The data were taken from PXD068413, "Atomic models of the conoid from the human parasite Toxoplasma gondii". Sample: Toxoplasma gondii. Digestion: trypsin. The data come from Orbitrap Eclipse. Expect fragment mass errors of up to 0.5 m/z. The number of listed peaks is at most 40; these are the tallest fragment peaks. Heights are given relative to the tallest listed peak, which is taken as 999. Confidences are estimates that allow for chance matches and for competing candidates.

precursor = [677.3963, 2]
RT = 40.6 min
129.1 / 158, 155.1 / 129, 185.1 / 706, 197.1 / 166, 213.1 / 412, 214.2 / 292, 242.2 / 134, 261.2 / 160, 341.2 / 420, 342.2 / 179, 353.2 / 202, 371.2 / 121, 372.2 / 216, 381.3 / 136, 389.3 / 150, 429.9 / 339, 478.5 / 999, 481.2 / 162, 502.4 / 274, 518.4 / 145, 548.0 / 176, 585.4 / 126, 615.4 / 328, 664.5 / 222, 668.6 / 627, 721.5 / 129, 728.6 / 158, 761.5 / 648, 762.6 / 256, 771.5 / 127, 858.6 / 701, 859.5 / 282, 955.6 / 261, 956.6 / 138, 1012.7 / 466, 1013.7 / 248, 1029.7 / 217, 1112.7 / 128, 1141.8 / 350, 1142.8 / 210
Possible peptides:
- QIQQQILLQNK (0.99)
Mods: none | Calculated mass: 1352.7776 Da | Mass error: +0.3 ppm | Explained intensity: 26% | Backbone bonds with an ion: 6 of 10 | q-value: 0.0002 | Protein: Mitochondrial import inner membrane translocase subunit TIM22 (TGME49_225710, A0A125YKI7) | Residues the ladder does not order: Q1-I2, N10-K11
Annotation:
668.6	prec-H2O²⁺
615.4	y_5
502.4	y_4
372.2	y_3-NH3
353.2	b_3-NH3
481.2	b_4-NH3
261.2	y_2
129.1	y_1-H2O
728.6	y_6
389.3	y_3
242.2	b_2
721.5	b_6-H2O
1112.7	y_9
371.2	y_3-H2O